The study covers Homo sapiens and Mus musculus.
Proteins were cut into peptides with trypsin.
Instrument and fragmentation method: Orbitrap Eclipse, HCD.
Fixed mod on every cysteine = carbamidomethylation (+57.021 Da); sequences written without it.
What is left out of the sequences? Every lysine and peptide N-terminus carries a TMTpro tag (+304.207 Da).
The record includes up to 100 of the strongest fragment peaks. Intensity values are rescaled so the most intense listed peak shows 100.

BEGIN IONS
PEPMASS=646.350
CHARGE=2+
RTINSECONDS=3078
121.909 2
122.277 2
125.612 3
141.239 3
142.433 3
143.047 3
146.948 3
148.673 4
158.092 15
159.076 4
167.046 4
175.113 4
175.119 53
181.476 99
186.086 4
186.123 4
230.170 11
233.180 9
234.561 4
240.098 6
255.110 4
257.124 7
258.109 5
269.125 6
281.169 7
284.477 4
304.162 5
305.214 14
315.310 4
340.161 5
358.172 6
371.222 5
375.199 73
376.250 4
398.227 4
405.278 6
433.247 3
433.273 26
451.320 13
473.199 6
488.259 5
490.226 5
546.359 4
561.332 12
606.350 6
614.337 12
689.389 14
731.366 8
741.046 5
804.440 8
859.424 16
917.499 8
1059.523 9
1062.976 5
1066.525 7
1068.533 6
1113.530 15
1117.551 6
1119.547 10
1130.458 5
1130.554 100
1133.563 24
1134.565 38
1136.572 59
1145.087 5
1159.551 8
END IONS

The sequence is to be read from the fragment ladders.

The precursor at m/z 646.350, charge 2+, has a neutral mass of 1290.685 Da.

Beginning at water plus a proton (19.018), read the y ions from the C-terminus:
y1 175.119: +156.101 = R
y2 304.162: +129.043 = E
y3 375.199: +71.037 = A
y4 490.226: +115.027 = D
y6 731.366: +241.140 = maybe L/I + Q; order not shown
y7 859.424: +128.058 = Q
Step from the final y ion to the whole peptide (MH+): 432.27 = Q with the terminal +304.21

The b series is read from the N-terminus and starts from a proton (1.007):
b1 433.273: +432.266 = Q with the terminal +304.21
b2 561.332: +128.059 = Q
b3 689.389: +128.057 = Q
b5 917.499: +228.110 = maybe D + L/I, or E + V, or M + P; order not shown
From the last b ion to the whole peptide (MH+ - H2O): 356.18 = a gap, not read here

Across the two ladders, b 689.389 to the complement of y 490.226: 113.09 = L/I

So the match is QQQLDAER, and its mass works out to 1290.685 Da. The ladders do not distinguish L from I.

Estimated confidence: very strong
Marked peaks: 175.12 (y1 +R) | 304.16 (y2 +E) | 375.20 (y3 +A) | 490.23 (y4 +D) | 731.37 (y6 +QL) | 859.42 (y7 +Q) | 433.27 (b1 +Q) | 561.33 (b2 +Q) | 689.39 (b3 +Q) | 917.50 (b5 +LD) | 158.09 (y1-NH3) | 358.17 (y3-NH3) | 473.20 (y4-NH3) | 405.28 (a1) | 305.21 (cleaved tag)